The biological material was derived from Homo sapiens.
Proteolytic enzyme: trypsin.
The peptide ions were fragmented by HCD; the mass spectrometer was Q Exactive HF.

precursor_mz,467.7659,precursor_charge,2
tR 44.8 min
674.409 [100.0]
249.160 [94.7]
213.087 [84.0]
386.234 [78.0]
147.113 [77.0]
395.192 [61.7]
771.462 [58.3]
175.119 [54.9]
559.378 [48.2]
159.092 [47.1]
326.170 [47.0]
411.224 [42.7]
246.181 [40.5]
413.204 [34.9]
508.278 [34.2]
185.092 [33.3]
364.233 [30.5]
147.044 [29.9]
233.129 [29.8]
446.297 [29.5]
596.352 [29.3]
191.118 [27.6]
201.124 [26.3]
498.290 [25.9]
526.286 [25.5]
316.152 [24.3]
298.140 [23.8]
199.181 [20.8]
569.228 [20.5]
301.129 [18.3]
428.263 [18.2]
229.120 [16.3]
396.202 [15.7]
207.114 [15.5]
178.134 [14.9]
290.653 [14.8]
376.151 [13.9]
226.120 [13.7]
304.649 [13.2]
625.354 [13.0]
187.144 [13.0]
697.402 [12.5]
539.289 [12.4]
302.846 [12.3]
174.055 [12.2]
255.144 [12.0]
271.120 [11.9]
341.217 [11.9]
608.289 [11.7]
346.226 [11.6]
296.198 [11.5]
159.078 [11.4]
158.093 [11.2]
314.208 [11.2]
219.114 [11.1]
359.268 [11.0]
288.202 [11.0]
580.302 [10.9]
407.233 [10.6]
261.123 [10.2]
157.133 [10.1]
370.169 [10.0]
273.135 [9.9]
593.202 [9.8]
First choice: YPDLSLVK - 0.99
PTMs: none
Molecular formula: C44H71N9O13
Error: +0.1 ppm
Matched intensity: 40%
Backbone bonds with an ion: 7 of 7
From protein: Histone-lysine N-methyltransferase 2C (KMT2C, Q8NEZ4)
Position in protein: 4018-4025
Organism: Homo sapiens
Labelled peaks: 147.113 y1, 233.129 a2, 246.181 y2, 261.123 b2, 296.198 internal-LSL-H2O, 298.140 internal-DLS-H2O, 314.208 internal-LSL, 316.152 internal-DLS, 326.170 internal-PDL, 359.268 y3, 376.151 b3, 386.234 y7^2+, 413.204 internal-PDLS, 446.297 y4, 526.286 internal-PDLSL, 559.378 y5, 625.354 internal-PDLSLV, 674.409 y6, 771.462 y7